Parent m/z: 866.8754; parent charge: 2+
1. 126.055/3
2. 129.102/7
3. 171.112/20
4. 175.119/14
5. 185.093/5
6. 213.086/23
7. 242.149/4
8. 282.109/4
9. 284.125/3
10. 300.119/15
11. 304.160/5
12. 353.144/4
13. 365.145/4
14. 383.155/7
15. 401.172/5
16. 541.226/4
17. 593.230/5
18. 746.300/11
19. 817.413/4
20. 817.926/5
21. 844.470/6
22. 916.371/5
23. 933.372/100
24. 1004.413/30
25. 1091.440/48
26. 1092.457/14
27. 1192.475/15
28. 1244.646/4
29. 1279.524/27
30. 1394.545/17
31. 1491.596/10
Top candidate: IGAPDSTSAPNEC[Carbamidomethyl]EER (prob. 0.99)
PTMs: carbamidomethylation on C13
Monoisotopic mass: 1731.7370 Da
Share of listed intensity explained: 83%
Cleavages seen: 11 of 15
Order taken from the database: I1-G2, P10-E12, C13-E14
Ions assigned: 171.112 b2; 175.119 y1; 185.093 int(PD-CO); 213.086 int(PD); 242.149 b3; 282.109 int(PDS-H2O); 284.125 int(APD); 300.119 int(PDS); 304.160 y2; 593.230 y4; 746.300 y13 2+; 933.372 y7; 1004.413 y8; 1091.440 y9; 1192.475 y10; 1279.524 y11; 1394.545 y12; 1491.596 y13

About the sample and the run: Taxon: Dreissena polymorpha. Enzyme used for proteolysis: trypsin. The spectra were recorded on Q Exactive.